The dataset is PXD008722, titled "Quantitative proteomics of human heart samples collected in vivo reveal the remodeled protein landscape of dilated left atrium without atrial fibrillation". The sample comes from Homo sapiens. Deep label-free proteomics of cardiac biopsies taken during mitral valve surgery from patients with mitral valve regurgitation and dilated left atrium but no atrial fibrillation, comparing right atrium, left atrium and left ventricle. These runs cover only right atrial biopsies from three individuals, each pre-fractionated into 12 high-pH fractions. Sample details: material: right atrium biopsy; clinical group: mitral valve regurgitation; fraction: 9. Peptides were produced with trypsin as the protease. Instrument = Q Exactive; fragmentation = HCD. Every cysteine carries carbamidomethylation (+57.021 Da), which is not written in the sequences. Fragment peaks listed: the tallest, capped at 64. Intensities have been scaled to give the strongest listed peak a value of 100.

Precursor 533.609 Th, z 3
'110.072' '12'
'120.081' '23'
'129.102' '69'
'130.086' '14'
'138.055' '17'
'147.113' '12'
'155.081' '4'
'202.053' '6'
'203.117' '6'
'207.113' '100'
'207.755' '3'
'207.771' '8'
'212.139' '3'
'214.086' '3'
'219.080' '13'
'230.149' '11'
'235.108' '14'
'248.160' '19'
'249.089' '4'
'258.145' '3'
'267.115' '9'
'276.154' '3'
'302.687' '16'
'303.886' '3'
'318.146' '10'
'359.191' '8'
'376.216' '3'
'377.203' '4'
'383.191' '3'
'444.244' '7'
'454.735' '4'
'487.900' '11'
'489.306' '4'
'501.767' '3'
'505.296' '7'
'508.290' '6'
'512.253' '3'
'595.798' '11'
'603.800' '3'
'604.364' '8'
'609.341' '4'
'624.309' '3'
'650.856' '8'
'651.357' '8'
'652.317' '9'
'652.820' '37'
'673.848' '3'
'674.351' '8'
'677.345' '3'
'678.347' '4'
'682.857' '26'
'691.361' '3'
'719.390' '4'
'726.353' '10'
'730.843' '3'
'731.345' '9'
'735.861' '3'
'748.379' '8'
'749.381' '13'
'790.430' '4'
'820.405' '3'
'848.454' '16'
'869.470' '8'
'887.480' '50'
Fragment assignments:
120.081: imm. F
129.102: y1-H2O
130.086: y1-NH3
147.113: y1
207.113: a2
230.149: y2-H2O
235.108: b2
248.160: y2
249.089: int. M[Oxidation]T
258.145: int. KE
302.687: y5++
318.146: b3-CH4SO
359.191: y3-H2O
377.203: y3
383.191: int. PADV
444.244: y8++
505.296: y4
508.290: y9++
604.364: y5
609.341: y11++
650.856: y12-CH4SO++
651.357: y12-CH4SO++ M+1
673.848: y12-H2O++
682.857: y12++
719.390: y6
790.430: y7
869.470: y8-H2O
887.480: y8
Suggested sequence: SFM[Oxidation]TTKPADVKETK (very strong, 99%)
Modified residues: oxidation on M3 | Formula: C69H115N17O24S | Calculated mass: 1597.8022 Da | Cleavages seen: 11 of 13 | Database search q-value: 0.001 | Source protein: Cardiomyopathy-associated protein 5 (CMYA5, Q8N3K9) | Organism: Homo sapiens | Neutral mass: 1597.805 Da